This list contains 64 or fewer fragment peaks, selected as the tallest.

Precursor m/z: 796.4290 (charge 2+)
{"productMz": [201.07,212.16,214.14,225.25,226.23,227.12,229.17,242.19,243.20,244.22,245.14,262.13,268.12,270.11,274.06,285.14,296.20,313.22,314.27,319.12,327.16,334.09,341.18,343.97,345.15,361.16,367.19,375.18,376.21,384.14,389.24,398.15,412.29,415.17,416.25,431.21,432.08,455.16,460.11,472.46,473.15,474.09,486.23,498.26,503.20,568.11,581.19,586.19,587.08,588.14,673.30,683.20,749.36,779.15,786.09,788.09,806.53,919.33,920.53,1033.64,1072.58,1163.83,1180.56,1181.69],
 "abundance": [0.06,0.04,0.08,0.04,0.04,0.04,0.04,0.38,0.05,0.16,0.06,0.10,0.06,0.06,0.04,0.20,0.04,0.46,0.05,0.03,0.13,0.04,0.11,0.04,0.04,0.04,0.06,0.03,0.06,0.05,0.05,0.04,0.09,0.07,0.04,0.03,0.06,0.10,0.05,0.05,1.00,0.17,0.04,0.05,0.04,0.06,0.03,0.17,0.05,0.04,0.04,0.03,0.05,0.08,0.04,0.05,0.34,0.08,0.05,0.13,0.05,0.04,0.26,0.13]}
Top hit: VAAAVFNLGYLPGGDK
Confidence in the match: firm, 99%
Monoisotopic mass: 1590.8406 Da | Mass error: +1.8 ppm | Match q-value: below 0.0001
Peak identities: 214.14 = a3 | 242.19 = b3 | 244.22 = y2-H2O | 262.13 = y2 | 285.14 = a4 | 313.22 = b4 | 319.12 = y3 | 376.21 = y4 | 412.29 = b5 | 455.16 = y5-H2O | 473.15 = y5 | 474.09 = y5 M+1 | 586.19 = y6 | 587.08 = y6 M+1 | 673.30 = b7 | 749.36 = y7 | 806.53 = y8 | 1033.64 = y10 | 1180.56 = y11 | 1181.69 = y11 M+1

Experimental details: This sample is of Bacillus subtilis subsp. subtilis NCIB 3610 = ATCC 6051 = DSM 10 origin. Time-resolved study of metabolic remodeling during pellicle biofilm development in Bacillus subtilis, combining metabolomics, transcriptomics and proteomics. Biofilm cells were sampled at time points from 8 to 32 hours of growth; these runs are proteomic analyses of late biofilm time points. Conditions of this sample: strain: NCIB 3610; material: pellicle biofilm cells; time: 28 h. Proteins were subjected to digestion with trypsin. The fragmentation method was HCD. Low-resolution MS/MS; allow 0.5 m/z on fragment masses.